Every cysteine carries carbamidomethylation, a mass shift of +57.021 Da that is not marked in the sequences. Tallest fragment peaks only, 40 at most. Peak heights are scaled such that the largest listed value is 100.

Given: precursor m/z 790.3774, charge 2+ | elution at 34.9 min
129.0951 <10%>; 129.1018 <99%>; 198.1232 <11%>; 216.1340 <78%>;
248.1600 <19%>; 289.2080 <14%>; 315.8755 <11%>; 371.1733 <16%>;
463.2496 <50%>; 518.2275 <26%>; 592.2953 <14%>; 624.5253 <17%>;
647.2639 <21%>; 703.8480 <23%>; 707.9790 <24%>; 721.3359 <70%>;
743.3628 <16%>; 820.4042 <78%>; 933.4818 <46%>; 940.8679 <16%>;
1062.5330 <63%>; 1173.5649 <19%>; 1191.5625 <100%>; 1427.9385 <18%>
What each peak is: y2 at 248.1600, y4 at 463.2496, y5 at 592.2953, y6 at 721.3359, y7 at 820.4042, y8 at 933.4818, y9 at 1062.5330, y10 at 1191.5625, y12^2 at 703.8480, b4 at 518.2275, b5 at 647.2639, y1-18 at 129.1018, y10-18 at 1173.5649, b3-18 at 371.1733, int. SK-18 at 198.1232, int. SK at 216.1340
Match: (ac)-MSKEELVEESQTK [0.99]
PTMs: acetylation on the N-terminus
Chemical formula: C65H110N16O27S
Calculated mass: 1578.7447 Da
Matched intensity: 85%
Bond coverage: 9 of 12
Protein's organism: Homo sapiens
Residues the ladder does not order: S2-K3, S10-Q11, T12-K13

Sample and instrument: Species of origin: Homo sapiens. Acquired with HCD fragmentation.